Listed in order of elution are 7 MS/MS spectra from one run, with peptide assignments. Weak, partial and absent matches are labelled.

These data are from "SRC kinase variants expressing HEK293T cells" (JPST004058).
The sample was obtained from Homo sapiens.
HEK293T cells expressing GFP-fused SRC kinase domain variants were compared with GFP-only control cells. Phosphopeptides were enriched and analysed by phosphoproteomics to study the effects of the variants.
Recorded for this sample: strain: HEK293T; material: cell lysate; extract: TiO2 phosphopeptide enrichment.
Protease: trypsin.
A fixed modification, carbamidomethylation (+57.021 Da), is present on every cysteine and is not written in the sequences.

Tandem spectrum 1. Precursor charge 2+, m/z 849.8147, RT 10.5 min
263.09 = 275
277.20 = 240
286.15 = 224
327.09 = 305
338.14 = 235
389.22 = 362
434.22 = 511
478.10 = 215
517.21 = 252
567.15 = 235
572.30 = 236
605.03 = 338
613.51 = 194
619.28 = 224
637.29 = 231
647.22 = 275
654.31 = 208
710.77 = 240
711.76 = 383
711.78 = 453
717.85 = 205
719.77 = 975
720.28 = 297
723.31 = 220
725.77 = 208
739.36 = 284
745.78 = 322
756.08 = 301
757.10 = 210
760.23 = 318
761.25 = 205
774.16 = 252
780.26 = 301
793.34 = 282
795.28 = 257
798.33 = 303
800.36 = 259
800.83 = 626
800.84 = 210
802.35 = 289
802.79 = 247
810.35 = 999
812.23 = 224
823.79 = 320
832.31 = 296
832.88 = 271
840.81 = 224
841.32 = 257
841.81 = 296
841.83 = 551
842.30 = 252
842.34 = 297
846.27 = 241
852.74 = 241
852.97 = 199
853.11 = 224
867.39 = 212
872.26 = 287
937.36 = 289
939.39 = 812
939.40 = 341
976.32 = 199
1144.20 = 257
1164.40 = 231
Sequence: MEQQY[Phospho]ESSSDGTEK
Probability correct: 0.90
Formula: C64H100N17O33PS | Precursor error: +1.2 ppm | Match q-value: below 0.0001 | Observed mass: 1697.615 Da
Matched peaks: y4 at 434.22 | b4 at 517.21 | y11-NH3++ at 647.22 | y12-H2O++ at 710.77 | y12++ at 719.77 | y7 at 723.31 | b5 at 760.23 | parent-H3PO4++ at 800.83 | y8 at 810.35 | parent-H2O++ at 840.81 | b6-NH3 at 872.26 | y9 at 939.39 | b7 at 976.32 | y10-H2O at 1164.40

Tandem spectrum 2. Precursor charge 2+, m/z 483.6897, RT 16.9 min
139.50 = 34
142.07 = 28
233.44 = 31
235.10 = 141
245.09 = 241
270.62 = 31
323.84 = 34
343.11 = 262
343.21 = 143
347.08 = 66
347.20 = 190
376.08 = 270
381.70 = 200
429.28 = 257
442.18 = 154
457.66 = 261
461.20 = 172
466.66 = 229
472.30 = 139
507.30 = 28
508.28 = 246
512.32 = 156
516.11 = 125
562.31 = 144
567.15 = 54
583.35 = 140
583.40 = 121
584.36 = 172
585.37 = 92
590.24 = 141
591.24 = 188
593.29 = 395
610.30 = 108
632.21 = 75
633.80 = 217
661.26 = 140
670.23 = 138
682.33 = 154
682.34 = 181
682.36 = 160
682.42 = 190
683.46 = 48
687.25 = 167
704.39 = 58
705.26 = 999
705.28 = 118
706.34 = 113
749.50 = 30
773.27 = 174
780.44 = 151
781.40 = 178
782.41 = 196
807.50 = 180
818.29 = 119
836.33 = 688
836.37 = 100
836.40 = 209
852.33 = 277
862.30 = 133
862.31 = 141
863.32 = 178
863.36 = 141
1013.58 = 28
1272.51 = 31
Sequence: NFDY[Phospho]TAR
Probability correct: 0.99
Formula: C39H56N11O16P | Precursor error: +0.4 ppm | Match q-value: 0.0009 | Observed mass: 965.365 Da
Matched peaks: b2-NH3 at 245.09 | y3 at 347.20 | y4 at 590.24 | y5-H2O at 687.25 | y5 at 705.26 | y6 at 852.33

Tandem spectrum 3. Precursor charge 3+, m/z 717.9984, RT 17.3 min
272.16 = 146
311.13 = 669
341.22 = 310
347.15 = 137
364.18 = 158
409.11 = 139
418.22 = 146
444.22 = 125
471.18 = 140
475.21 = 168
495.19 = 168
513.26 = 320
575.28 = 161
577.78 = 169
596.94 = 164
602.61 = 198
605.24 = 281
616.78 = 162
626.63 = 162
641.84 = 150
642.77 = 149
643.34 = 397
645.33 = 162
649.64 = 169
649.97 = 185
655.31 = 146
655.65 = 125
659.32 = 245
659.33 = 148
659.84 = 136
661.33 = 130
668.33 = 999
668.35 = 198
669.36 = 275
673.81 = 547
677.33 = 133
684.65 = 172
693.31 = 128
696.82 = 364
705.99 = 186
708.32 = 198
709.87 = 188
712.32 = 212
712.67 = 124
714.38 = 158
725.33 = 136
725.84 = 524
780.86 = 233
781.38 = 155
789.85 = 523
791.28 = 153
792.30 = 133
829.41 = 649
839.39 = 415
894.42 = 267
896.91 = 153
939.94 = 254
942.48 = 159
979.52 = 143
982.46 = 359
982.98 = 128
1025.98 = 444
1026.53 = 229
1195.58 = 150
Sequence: TSSAQVEGGVHSLHSY[Phospho]EKR
Probability correct: 0.90
Formula: C87H139N28O34P | Precursor error: -0.6 ppm | Observed mass: 2150.973 Da
Matched peaks: b4 at 347.15 | b5 at 475.21 | y17+++ at 655.31 | y10-H2O++ at 659.32 | y11++ at 696.82 | parent-NH3+++ at 712.32 | y12++ at 725.33 | y13-H2O++ at 780.86 | y13++ at 789.85 | y14++ at 839.39 | y15-H2O++ at 894.42 | y17++ at 982.46 | y18++ at 1025.98

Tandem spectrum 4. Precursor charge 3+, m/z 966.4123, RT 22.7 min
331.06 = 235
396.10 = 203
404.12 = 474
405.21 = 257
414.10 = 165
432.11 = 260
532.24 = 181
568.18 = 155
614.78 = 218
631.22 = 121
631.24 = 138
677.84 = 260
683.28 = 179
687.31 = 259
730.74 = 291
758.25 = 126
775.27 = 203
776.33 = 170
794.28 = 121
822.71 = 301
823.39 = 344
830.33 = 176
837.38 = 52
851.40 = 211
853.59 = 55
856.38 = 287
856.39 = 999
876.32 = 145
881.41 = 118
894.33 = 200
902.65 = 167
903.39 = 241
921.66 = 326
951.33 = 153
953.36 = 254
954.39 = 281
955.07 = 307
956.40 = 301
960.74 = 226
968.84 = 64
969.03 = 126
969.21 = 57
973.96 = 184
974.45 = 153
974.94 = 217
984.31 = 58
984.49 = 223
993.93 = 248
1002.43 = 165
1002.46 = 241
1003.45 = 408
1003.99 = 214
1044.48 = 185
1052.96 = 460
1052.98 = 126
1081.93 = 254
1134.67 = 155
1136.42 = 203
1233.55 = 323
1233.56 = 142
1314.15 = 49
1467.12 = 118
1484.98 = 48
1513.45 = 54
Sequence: Y[Phospho]STPTYTGGQSESHVQSASEDTVTER
Probability correct: 0.60
Observed mass: 2896.215 Da
Matched peaks: b2 at 331.06 | a3 at 404.12 | y3 at 405.21 | b3-H2O at 414.10 | b3 at 432.11 | b6-H2O at 775.27 | y24+++ at 856.38 | b7-H2O at 876.32 | y16++ at 881.41 | b7 at 894.33 | parent-NH3+++ at 960.74 | y19-NH3++ at 993.93 | y19++ at 1002.46 | y20-NH3++ at 1044.48 | y20++ at 1052.98 | b10 at 1136.42 | y23++ at 1233.55

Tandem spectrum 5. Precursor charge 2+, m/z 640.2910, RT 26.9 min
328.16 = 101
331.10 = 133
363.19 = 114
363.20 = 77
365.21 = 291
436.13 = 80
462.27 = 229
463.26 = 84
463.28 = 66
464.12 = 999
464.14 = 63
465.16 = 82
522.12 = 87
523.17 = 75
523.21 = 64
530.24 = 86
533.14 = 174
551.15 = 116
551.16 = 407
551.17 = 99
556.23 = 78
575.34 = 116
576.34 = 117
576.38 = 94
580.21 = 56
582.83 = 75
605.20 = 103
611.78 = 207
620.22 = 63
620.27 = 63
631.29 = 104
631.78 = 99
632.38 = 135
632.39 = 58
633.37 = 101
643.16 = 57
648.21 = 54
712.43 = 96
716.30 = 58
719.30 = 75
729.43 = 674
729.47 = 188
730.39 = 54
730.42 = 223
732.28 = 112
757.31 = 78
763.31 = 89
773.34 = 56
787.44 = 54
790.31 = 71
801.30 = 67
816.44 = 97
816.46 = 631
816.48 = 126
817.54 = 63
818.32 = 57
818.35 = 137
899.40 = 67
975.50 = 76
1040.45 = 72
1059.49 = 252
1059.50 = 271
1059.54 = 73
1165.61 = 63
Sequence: GYY[Phospho]SPGIVSTR
Probability correct: 0.99
Formula: C54H83N14O20P | Precursor error: +2.2 ppm | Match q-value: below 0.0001 | Observed mass: 1278.567 Da
Matched peaks: y3 at 363.20 | y7++ at 365.21 | a3 at 436.13 | y4 at 462.27 | b3 at 464.12 | y9++ at 530.24 | b4-H2O at 533.14 | b4 at 551.16 | y5 at 575.34 | y10++ at 611.78 | parent-H2O++ at 631.29 | parent-NH3++ at 631.78 | y6 at 632.38 | b5 at 648.21 | y7 at 729.43 | a7 at 790.31 | y8 at 816.46 | b7 at 818.32 | y9 at 1059.49

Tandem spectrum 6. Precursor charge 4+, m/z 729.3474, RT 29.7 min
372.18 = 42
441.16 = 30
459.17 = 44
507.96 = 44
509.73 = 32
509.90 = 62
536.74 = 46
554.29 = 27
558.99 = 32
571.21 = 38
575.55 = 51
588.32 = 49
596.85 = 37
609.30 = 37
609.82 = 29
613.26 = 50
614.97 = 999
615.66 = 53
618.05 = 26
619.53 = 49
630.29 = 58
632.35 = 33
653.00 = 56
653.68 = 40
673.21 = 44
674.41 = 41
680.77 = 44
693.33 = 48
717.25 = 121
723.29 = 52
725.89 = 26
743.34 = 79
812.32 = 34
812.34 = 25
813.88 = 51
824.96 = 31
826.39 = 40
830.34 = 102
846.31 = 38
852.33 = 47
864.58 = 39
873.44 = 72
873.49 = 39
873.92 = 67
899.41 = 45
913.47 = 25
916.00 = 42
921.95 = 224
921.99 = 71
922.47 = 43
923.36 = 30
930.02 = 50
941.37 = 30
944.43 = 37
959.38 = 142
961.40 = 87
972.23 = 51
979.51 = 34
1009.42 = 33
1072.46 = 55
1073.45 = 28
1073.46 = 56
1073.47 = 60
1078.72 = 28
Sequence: EAEEEELEIPPQY[Phospho]QAGGSGIHRPVAK
Probability correct: 0.55
Observed mass: 2913.360 Da
Matched peaks: internal-EEL at 372.18 | b4-H2O at 441.16 | b4 at 459.17 | y17+++ at 614.97 | b6 at 717.25 | b7-H2O at 812.34 | b7 at 830.34 | y17++ at 921.95 | b8-H2O at 941.37 | b8 at 959.38 | b9 at 1072.46 | b9 M+1 at 1073.46 | b9 M+1 at 1073.47

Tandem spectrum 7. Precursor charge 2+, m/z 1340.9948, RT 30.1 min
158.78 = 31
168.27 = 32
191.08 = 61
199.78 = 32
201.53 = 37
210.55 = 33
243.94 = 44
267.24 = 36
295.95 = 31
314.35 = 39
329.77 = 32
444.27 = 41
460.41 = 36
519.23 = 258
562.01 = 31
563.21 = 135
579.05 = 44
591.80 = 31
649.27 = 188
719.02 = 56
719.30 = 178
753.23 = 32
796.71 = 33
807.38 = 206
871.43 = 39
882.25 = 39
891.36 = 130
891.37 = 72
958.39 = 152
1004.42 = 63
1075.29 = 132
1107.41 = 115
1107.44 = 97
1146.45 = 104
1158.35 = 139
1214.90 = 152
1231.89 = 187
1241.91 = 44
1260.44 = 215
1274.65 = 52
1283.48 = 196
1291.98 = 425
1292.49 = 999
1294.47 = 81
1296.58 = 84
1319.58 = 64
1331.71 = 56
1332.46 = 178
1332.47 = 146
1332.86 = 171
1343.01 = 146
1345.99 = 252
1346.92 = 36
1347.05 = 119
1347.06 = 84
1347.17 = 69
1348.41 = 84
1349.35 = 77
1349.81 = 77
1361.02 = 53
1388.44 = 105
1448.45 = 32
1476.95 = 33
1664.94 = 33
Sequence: DHFY[Phospho]SDDDAIEADSEGDAEPCDK
Probability correct: 0.65
Other possibilities: DHFYS[Phospho]DDDAIEADSEGDAEPCDK, 0.25
Observed mass: 2679.975 Da
Matched peaks under the best match: y4 at 519.23 | y6 at 719.30 | y8 at 891.36 | b8 at 1075.29 | y10 at 1107.41 | y22++ at 1283.48 | parent-H3PO4++ at 1291.98 | parent-H3PO4++ M+1 at 1292.49 | parent-NH3++ at 1332.47 | b11 at 1388.44